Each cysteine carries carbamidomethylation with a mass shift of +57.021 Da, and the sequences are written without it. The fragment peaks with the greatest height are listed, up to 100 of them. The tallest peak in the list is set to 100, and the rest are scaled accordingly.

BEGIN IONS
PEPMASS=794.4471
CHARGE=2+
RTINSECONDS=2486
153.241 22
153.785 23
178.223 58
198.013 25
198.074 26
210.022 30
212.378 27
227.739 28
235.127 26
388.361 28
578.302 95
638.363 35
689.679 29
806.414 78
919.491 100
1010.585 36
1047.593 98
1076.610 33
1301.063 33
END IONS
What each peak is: 578.30 = y5, 806.41 = y7, 919.49 = y8, 1010.59 = b10, 1047.59 = y9
Best hit: LAEAGVKLIDNAAFR
Confidence: 0.90
Elemental formula: C71H118N20O21
Calculated monoisotopic mass: 1586.8780 Da
Share of listed intensity explained: 49%
Bond coverage: 4 of 14
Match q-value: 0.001
Protein: Geranylgeranyl reductase (MSMEI_0998, I7G7T9)
Residues: 361-375
Taxon: Mycolicibacterium smegmatis
Observed mass: 1586.880 Da

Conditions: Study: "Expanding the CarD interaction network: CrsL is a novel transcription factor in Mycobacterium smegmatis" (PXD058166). Origin (species): Mycolicibacterium smegmatis. Recorded for this sample: material: cells; genotype: wild type (untagged); time: exponential phase (6 h); medium: Middlebrook 7H9 with 0.2% glycerol and 0.05% Tween 80; extract: anti-FLAG immunoprecipitation eluate. Digestion enzyme: trypsin. The mass spectrometer used was Orbitrap Fusion Lumos, with HCD as the fragmentation method.